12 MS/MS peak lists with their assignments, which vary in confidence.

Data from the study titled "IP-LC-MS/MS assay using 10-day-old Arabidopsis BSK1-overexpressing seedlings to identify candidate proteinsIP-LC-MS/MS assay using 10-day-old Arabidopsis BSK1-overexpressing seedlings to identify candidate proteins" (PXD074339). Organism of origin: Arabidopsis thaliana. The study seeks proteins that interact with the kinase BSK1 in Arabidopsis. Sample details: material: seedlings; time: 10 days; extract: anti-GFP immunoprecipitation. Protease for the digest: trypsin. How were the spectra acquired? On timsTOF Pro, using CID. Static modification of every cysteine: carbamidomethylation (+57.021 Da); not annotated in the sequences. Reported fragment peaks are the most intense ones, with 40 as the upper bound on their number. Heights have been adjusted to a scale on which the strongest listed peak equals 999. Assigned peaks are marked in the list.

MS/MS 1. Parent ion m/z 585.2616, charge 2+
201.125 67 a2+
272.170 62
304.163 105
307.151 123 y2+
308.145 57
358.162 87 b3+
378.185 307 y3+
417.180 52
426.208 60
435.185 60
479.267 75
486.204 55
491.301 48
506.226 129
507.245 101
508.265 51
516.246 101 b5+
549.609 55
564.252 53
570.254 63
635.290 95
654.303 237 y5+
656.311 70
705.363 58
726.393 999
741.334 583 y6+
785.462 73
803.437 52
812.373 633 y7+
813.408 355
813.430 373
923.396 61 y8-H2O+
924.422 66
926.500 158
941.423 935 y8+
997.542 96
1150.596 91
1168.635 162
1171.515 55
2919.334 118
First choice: DIEASFEACK
Estimated confidence: good
Share of listed intensity explained: 45%
Neutral mass: 1168.509 Da

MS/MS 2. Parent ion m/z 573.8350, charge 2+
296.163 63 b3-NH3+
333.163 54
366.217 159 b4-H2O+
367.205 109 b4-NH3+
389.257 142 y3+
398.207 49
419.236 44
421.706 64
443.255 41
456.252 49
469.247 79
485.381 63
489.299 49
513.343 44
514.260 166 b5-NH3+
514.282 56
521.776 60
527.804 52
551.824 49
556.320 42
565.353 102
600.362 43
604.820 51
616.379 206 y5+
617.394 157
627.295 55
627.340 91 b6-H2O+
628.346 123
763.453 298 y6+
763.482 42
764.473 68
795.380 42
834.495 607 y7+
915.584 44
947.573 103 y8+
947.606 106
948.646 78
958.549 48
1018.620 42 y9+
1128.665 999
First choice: QALAFNIITR
Estimated confidence: firm
Share of listed intensity explained: 42%
Neutral mass: 1145.655 Da

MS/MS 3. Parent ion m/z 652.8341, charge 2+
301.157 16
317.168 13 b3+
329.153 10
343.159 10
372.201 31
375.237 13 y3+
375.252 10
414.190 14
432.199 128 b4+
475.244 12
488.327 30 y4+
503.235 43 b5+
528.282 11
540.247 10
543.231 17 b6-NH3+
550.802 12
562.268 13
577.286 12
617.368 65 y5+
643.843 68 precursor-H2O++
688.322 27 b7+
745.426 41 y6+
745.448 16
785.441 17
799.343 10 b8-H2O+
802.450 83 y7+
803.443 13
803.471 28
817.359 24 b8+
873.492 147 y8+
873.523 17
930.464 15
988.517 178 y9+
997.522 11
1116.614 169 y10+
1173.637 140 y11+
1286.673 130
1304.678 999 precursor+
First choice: MGKDAGQELLSR
Estimated confidence: firm
Share of listed intensity explained: 84%
Neutral mass: 1303.654 Da

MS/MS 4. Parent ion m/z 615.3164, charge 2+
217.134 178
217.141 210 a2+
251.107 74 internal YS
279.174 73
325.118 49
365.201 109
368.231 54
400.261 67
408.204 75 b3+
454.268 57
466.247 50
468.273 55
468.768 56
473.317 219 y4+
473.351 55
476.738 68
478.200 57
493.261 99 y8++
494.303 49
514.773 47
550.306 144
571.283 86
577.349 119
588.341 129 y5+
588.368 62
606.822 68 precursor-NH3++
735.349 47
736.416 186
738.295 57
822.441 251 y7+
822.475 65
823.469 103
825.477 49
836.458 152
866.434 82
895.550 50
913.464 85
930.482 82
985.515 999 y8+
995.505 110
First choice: MIYSFDPTKK
Estimated confidence: good
Share of listed intensity explained: 46%
Neutral mass: 1228.618 Da

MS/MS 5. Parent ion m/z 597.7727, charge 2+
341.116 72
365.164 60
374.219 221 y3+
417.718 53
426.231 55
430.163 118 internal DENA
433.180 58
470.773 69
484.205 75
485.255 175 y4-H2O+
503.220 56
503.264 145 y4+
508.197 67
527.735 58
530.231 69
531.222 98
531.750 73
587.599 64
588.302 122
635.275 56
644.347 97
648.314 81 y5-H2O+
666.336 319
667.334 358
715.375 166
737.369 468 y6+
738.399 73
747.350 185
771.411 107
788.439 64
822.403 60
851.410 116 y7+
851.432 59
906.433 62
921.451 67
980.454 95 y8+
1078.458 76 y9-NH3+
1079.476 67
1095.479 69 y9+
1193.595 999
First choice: VDENAYEQRA
Estimated confidence: firm
Share of listed intensity explained: 29%
Neutral mass: 1193.531 Da

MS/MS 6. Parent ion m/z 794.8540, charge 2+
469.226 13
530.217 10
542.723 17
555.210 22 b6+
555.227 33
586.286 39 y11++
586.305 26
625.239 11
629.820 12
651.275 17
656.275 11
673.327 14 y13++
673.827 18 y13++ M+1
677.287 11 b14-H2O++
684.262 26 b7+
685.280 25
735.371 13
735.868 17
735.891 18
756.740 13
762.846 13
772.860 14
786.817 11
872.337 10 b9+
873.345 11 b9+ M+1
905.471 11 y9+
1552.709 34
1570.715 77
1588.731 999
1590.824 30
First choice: GADSSHESTDAIEAAK
Estimated confidence: good
Share of listed intensity explained: 10%
Neutral mass: 1587.693 Da

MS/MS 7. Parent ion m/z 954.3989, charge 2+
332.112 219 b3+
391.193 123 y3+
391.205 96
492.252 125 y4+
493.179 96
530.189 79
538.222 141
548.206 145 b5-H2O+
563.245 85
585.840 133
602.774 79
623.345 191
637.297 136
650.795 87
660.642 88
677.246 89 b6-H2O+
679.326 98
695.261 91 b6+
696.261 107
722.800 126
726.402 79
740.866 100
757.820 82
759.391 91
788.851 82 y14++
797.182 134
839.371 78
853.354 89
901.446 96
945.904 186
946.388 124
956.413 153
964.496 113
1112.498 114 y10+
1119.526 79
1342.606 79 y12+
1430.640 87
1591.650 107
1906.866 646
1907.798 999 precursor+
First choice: TDDFSETGDSDVFTSER
Estimated confidence: good
Share of listed intensity explained: 35%
Neutral mass: 1906.783 Da

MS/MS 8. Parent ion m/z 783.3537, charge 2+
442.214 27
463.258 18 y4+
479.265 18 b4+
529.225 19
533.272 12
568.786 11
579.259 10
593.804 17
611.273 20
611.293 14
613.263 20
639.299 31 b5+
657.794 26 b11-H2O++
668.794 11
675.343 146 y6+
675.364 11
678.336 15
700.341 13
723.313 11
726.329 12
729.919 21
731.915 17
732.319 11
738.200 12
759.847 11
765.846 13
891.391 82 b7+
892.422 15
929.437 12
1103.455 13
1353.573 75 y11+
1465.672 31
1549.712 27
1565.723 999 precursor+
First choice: VLEHCHDPDTQSK
Estimated confidence: good
Share of listed intensity explained: 77%
Neutral mass: 1564.693 Da

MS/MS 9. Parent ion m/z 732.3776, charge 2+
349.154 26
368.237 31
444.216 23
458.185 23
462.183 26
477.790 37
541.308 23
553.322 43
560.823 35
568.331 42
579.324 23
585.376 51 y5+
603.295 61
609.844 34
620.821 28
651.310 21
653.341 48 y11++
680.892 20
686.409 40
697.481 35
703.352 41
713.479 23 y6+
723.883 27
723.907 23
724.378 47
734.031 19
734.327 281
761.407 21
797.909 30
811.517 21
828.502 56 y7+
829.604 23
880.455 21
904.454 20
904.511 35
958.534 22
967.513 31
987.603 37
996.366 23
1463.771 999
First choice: ASSNFEDKTVPLR
Estimated confidence: good
Share of listed intensity explained: 7%
Neutral mass: 1462.741 Da

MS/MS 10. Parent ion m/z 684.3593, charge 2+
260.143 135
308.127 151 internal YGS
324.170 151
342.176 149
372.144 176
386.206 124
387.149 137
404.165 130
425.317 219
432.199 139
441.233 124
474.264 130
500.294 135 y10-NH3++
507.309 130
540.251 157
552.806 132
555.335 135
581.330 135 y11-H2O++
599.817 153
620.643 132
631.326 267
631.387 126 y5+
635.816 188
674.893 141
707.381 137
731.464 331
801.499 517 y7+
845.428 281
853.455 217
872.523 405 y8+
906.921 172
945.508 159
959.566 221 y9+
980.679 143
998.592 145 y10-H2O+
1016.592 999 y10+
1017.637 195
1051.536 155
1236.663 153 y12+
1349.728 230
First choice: MGYGSAAVELLTR
Estimated confidence: good
Share of listed intensity explained: 37%
Neutral mass: 1366.704 Da

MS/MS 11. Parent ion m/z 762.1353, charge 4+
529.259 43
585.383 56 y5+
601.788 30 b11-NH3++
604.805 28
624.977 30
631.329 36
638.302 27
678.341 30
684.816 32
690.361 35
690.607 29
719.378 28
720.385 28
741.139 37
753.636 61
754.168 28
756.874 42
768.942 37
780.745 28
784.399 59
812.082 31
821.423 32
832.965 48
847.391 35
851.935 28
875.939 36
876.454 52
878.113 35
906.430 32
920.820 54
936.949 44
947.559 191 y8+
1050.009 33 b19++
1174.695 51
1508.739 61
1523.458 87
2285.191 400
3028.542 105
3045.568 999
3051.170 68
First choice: SSLKEDNDKTTYGAFVDINPHQPLSLR
Estimated confidence: tentative
Neutral mass: 3044.512 Da

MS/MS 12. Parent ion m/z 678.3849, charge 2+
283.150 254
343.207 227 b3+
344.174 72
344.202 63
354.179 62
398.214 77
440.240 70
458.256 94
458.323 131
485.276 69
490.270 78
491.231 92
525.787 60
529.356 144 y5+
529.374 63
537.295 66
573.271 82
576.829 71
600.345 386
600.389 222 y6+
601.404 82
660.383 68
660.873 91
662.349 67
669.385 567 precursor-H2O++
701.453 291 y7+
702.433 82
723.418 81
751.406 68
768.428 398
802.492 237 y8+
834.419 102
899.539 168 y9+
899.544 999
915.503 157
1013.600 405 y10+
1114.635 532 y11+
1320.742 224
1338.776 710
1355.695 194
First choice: QITNPTTAAAVIR
Estimated confidence: good
Share of listed intensity explained: 35%
Neutral mass: 1354.755 Da